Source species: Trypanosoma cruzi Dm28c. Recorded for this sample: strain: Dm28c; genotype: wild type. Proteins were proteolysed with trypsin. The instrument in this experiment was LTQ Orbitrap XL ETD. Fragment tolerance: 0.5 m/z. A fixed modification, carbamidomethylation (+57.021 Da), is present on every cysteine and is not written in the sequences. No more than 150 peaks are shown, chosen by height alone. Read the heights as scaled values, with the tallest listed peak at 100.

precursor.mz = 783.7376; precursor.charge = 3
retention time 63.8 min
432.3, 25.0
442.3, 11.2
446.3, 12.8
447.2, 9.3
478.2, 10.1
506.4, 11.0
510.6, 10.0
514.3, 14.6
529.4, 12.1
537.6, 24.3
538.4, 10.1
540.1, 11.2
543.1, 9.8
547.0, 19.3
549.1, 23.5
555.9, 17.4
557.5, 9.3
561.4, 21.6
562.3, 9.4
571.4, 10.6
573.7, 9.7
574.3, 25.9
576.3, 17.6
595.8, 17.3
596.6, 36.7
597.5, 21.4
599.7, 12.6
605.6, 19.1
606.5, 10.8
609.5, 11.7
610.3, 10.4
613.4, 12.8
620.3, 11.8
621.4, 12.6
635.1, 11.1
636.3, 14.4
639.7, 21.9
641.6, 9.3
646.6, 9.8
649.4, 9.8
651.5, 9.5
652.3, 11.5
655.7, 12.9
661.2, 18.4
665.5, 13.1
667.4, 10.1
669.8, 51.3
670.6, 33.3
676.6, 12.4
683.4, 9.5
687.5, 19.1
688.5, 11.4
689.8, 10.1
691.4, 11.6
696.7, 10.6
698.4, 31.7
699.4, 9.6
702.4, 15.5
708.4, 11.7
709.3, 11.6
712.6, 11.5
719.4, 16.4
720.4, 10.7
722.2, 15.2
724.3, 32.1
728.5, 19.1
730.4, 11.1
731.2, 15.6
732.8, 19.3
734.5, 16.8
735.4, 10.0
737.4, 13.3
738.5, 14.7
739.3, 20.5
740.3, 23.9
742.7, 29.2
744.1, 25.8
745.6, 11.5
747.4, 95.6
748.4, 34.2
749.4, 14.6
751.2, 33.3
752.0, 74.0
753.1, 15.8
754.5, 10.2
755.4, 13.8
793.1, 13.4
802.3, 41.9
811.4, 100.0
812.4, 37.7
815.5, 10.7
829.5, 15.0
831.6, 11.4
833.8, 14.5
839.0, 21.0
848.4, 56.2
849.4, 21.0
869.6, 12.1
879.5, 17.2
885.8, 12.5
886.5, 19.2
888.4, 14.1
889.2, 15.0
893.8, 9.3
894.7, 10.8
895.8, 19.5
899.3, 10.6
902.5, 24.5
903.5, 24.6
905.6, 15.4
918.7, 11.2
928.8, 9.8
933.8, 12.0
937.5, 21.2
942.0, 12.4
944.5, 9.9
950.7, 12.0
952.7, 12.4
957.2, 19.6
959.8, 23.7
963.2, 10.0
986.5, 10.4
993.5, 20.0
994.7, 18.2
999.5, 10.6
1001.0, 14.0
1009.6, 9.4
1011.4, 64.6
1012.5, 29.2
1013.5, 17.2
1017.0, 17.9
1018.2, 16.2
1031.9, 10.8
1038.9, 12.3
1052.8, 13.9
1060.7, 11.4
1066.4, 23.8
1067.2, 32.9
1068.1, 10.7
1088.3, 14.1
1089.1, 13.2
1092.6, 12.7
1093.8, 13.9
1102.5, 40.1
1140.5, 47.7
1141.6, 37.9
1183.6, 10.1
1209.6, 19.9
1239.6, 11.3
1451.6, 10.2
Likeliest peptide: RLGELELPTTVEYTWEDVAK
Estimated confidence: 0.99
Chemical formula: C106H165N25O35
Protein match: Fatty acid desaturase (TCDM_09541, V5D5L9)
Position in protein: 184-203
Organism: Trypanosoma cruzi
Fragment matches: 747.4 y6, 848.4 y7, 1011.4 y8, 1140.5 y9, 1239.6 y10, 620.3 y10++, 698.4 b6, 811.4 b7, 1009.6 b9, 555.9 b10++, 1209.6 b11, 605.6 b11++, 669.8 b12++, 751.2 b13++, 802.3 b14++, 1017.0 b17++, 1102.5 b19++, 699.4 b6 13C, 748.4 y6 13C, 812.4 b7 13C, 849.4 y7 13C, 1012.5 y8 13C, 1141.6 y9 13C